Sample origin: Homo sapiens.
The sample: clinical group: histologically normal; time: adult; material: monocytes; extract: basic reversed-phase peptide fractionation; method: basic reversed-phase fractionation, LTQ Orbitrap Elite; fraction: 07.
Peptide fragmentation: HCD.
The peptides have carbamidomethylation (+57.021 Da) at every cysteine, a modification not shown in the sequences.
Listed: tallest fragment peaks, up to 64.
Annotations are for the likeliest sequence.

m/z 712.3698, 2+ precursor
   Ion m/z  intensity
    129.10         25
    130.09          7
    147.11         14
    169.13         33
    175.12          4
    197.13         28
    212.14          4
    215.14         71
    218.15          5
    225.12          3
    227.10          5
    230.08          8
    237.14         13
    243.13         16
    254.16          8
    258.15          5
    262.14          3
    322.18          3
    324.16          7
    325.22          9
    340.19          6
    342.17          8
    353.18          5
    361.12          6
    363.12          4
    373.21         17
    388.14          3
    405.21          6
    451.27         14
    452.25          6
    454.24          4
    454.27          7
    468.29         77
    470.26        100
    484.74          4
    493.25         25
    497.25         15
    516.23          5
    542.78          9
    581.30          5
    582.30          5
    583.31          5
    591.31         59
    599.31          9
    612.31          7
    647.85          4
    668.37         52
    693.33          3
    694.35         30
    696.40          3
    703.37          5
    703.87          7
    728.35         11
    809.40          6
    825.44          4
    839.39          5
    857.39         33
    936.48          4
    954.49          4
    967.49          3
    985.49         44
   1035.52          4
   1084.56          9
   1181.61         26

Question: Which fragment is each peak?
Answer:
ion	m/z
y1-H2O+	129.10
y1-NH3+	130.09
y1+	147.11
internal-PV-CO	169.13
internal-PV	197.13
a2+	215.14
b2-H2O+	225.12
internal-EP	227.10
b2+	243.13
y2-H2O+	258.15
b3-H2O+	322.18
internal-EPP	324.16
internal-PVK	325.22
b3+	340.19
y3+	373.21
internal-EEE	388.14
y4-H2O+	452.25
internal-PVKE	454.27
y4+	470.26
y8-NH3++	484.74
y8++	493.25
internal-KEEE	516.23
y9++	542.78
y5-H2O+	581.30
y10-H2O++	582.30
y10++	591.31
y5+	599.31
y11++	647.85
prec-H2O++	703.37
y6+	728.35
b7+	825.44
y7+	857.39
y8+	985.49
y9+	1084.56
y10+	1181.61

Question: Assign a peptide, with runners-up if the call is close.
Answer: ELPVKEEEPPEK (confidence 0.99)

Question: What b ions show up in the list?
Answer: b2, b3 and b7.

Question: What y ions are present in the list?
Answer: y1, y3, y4, y5, y6, y7, y8, y9, y10 and y11.